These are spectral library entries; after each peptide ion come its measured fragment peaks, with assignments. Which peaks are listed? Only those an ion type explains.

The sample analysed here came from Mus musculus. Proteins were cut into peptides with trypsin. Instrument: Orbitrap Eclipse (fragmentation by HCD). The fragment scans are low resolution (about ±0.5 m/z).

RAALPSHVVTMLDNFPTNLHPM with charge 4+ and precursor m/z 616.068
247.14 16 y2
367.38 26 b7^2+
384.20 12 y3
412.25 10 b4
417.05 42 b8^2+
466.29 37 b9^2+
516.91 54 b10^2+
573.54 50 b11-18^2+
639.19 14 b12^2+
696.61 97 b13^2+
712.13 8 y6
733.29 12 b7
753.75 100 b14^2+
809.43 59 y7
931.63 14 b9
P(correct): 99%

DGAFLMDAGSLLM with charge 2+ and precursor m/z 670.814
244.14 100 b3
263.17 73 y2
376.23 19 y3
391.20 65 b4
504.20 22 b5
661.74 24 precursor-18^2+
821.37 34 b8
878.37 43 b9
947.46 78 b10-18
965.46 41 b10
1060.60 28 b11-18
P(correct): 99%